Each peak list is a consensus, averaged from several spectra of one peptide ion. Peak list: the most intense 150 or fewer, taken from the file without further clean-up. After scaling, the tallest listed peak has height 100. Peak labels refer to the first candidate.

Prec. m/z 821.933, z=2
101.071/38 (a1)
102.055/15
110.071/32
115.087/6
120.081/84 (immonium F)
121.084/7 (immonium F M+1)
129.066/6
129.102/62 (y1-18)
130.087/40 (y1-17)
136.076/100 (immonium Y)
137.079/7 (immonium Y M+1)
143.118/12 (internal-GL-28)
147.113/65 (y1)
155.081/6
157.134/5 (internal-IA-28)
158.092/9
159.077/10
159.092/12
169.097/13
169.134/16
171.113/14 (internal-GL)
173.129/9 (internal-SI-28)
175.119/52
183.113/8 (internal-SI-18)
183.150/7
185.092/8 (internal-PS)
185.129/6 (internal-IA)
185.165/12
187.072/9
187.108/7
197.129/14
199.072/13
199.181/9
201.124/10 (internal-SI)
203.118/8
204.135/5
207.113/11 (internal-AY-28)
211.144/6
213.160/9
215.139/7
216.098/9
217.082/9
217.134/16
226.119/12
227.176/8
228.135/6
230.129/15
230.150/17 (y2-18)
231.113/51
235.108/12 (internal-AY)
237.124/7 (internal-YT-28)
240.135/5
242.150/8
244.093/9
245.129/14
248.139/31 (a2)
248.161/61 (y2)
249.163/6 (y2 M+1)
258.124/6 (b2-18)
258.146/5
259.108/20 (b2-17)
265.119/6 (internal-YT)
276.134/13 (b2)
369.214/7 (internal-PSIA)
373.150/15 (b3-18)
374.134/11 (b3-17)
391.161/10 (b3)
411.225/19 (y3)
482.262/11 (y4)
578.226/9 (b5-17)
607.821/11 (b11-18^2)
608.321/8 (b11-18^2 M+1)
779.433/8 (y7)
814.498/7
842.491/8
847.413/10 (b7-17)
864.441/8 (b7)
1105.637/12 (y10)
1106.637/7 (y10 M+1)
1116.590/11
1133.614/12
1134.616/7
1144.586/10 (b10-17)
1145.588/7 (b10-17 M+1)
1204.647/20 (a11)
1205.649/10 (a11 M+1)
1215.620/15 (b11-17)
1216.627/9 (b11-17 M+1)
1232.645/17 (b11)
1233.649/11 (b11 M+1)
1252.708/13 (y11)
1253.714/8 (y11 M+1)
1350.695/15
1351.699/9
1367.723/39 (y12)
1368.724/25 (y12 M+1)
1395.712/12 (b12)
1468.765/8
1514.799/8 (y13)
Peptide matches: {"QFDFGLRPSIAYTK": "99%"}
Theoretical neutral mass: 1641.8515 Da
Intensity explained: 66%
Protein's organism: Escherichia coli
Residues the ladder does not order: G5-R7, P8-I10

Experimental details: The sample originates from Escherichia coli. The data were collected using HCD fragmentation.